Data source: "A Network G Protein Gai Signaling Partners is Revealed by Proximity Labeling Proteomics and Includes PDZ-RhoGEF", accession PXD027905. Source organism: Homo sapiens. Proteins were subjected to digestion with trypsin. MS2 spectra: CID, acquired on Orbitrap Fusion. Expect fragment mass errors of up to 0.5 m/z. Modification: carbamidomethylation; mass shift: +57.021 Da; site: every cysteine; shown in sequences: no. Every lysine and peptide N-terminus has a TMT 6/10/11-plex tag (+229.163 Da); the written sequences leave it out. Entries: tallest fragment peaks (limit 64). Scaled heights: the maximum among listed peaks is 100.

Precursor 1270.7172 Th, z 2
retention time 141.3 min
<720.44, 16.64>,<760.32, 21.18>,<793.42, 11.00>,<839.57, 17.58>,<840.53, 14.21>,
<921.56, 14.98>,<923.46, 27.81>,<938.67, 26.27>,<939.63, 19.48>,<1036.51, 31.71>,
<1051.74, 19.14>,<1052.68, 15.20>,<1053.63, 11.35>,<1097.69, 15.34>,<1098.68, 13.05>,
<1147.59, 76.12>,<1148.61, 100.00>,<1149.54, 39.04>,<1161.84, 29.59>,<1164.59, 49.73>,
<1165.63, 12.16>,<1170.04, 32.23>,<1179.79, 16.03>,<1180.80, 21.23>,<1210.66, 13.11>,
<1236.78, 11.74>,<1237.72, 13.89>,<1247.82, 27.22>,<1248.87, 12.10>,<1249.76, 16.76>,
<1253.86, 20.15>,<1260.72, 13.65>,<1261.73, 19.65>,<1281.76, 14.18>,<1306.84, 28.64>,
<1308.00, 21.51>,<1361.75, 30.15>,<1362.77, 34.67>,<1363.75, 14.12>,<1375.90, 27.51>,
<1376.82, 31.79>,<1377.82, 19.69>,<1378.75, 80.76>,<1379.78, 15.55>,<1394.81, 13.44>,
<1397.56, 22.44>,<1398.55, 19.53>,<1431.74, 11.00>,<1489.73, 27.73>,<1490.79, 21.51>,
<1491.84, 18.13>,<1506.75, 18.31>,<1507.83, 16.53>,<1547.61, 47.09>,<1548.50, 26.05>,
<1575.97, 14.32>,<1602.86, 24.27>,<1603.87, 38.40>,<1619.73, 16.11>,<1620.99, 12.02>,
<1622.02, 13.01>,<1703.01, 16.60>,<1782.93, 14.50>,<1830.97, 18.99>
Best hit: VPATLQVLQTLPEENYQVLR
Posterior probability: 90%
Modified residues: only the fixed ones | Explained intensity: 28% | Backbone bonds with an ion: 6 of 19 | Taxon: Homo sapiens | Order not shown by the fragments: V1-Q6, P12-R20
Peak assignments:
- y9, 1147.59
- y10, 1260.72
- y11, 1361.75
- y12, 1489.73
- y13, 1602.86
- b6, 839.57
- b7, 938.67
- b8, 1051.74
- b9, 1179.79
- b11-H2O, 1375.90
- b11-NH3, 1376.82
- b7-NH3 or y7, 921.56
- parent-H2O++, 1261.73
- b7 M+1, 939.63
- b8 M+1, 1052.68
- b11-NH3 M+1, 1377.82
- y12 M+1, 1490.79